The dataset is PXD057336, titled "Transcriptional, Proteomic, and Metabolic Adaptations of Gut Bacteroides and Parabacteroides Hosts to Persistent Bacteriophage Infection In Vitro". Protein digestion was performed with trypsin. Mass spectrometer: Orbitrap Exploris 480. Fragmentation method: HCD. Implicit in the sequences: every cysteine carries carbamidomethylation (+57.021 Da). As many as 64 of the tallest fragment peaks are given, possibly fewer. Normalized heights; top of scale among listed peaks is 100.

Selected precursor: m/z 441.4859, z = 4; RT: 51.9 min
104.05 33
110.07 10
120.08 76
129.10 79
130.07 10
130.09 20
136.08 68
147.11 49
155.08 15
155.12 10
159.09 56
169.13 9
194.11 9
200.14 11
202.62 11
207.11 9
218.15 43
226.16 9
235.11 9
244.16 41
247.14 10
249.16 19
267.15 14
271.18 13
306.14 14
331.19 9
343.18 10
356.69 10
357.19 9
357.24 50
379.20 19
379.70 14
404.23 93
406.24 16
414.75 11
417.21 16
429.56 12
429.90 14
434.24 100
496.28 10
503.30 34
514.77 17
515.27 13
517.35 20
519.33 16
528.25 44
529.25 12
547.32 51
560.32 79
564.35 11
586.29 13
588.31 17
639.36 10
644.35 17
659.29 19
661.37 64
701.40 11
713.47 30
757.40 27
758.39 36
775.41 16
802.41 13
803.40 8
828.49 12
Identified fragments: 517.35 y4, 713.47 y6 +PV, 357.24 y6++, 828.49 y7 +D, 414.75 y7++, 496.28 y8++ +Y, 331.19 y8+++, 357.19 b3 +RAE, 528.25 b5 +NG, 659.29 b6 +M, 200.14 y3-NH3++, 406.24 y7-NH3++, 104.05 imm(M), 136.08 imm(Y)
Ranking:
1) RAENGMIYDPVTIKR (prob. 99%)
Share of listed intensity explained: 21%; Cleavages seen: 7 of 14; Measured neutral mass: 1761.914 Da
Probably mixed in: KAAYLNTGVWAK (3+, m/z 441.25): 147.11 y1, 218.15 y2, 271.18 b3, 404.23 y3, 434.24 b4, 503.30 y4, 547.32 b5, 560.32 y5, 661.37 b6, 775.41 y7